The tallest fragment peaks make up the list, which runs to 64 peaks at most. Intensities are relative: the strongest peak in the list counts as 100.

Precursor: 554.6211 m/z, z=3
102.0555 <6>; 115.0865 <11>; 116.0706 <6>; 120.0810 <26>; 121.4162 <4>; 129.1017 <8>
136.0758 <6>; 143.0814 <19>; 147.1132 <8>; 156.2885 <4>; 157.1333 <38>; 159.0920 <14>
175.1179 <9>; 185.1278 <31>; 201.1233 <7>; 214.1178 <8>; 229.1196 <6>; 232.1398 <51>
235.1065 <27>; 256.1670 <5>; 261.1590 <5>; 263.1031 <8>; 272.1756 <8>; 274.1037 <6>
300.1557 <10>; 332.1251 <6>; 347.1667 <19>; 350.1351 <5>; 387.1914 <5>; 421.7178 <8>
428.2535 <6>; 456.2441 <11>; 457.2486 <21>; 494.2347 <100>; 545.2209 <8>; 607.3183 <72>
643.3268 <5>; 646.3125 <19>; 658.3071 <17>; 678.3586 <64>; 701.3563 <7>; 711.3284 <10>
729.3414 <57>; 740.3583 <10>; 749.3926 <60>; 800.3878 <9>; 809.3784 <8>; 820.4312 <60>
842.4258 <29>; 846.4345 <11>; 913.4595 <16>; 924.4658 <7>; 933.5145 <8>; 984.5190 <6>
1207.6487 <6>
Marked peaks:
  175.1179 y1
  232.1398 y2
  347.1667 y3
  494.2347 y4
  607.3183 y5
  678.3586 y6
  749.3926 y7
  820.4312 y8
  933.5145 y9
  185.1278 b2
  300.1557 b3
  456.2441 b5
  658.3071 b7
  729.3414 b8
  842.4258 b9
  913.4595 b10
  711.3284 b8-H2O
  157.1333 a2
  115.0865 AA-CO internal
  143.0814 AA internal
  214.1178 AAA internal
  235.1065 FD-CO internal
  256.1670 AIA internal
  261.1590 LF internal
  263.1031 FD internal
  274.1037 SDA internal
  120.0810 imm. F
Sequences that fit: {"LADGVSDAIAAALFDGR": "99%"}
Modified residues: none | Molecular formula: C72H116N20O25 | Precursor mass error: -0.3 ppm | Matched intensity: 78% | Bonds covered: 13 of 16 | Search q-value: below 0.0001

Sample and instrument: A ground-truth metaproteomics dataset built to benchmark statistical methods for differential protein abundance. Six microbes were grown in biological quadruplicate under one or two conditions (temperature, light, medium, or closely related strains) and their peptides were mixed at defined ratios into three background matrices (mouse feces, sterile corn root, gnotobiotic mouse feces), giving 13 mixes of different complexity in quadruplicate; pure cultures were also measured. Protease used: trypsin. Instrument and fragmentation method: Orbitrap Exploris 480, HCD.